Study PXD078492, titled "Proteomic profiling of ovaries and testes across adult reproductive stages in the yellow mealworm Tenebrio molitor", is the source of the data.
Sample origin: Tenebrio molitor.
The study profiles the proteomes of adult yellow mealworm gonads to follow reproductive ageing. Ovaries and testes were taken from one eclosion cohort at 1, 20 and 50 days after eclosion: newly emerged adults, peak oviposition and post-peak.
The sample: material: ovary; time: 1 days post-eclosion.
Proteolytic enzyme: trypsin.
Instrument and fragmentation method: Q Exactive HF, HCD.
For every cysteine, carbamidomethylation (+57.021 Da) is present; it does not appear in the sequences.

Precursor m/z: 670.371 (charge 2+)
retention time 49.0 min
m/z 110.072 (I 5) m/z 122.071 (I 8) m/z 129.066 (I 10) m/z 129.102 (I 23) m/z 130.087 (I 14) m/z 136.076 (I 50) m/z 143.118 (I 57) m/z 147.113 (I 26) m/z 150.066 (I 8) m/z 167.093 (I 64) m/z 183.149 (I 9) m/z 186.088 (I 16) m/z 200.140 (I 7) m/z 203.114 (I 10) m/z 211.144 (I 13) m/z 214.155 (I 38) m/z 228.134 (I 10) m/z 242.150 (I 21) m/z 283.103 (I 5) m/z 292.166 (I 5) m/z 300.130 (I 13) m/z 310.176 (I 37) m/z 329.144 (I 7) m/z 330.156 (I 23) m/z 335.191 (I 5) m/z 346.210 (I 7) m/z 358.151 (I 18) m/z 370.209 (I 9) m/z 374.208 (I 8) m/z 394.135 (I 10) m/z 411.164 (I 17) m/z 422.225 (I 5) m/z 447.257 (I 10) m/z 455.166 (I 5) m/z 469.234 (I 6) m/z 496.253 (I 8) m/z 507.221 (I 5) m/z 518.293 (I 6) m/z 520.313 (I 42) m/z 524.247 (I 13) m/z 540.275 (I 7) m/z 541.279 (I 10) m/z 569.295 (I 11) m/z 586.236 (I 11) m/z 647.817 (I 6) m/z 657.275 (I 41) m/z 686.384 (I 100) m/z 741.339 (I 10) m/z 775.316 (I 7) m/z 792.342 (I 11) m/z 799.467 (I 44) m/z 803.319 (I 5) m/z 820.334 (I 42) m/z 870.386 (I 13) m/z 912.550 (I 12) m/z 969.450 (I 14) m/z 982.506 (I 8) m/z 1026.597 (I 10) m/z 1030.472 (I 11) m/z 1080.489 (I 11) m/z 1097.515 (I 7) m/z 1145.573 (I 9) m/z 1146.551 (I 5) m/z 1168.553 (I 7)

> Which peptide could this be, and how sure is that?
GAGQNIIPAATGAAK
Match confidence: very high, 99%

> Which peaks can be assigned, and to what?
m/z 686.384: y8
m/z 799.467: y9
m/z 147.113: y1
m/z 129.102: y1-H2O
m/z 411.164: b5-NH3
m/z 186.088: b3
m/z 130.087: y1-NH3
m/z 524.247: b6-NH3
m/z 300.130: int. GQN
m/z 912.550: y10
m/z 129.066: b2
m/z 447.257: y5
m/z 541.279: b6
m/z 1026.597: y11
m/z 200.140: y2-H2O
m/z 346.210: y4
m/z 518.293: y6

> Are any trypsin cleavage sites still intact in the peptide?
Missed sites: 0.

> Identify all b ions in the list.
b2, b3 and b6.

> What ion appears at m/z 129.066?
The ion b2 accounts for m/z 129.066: the first 2 residues (GA), charge 1+.

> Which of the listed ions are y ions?
y1, y4, y5, y6, y8, y9, y10 and y11.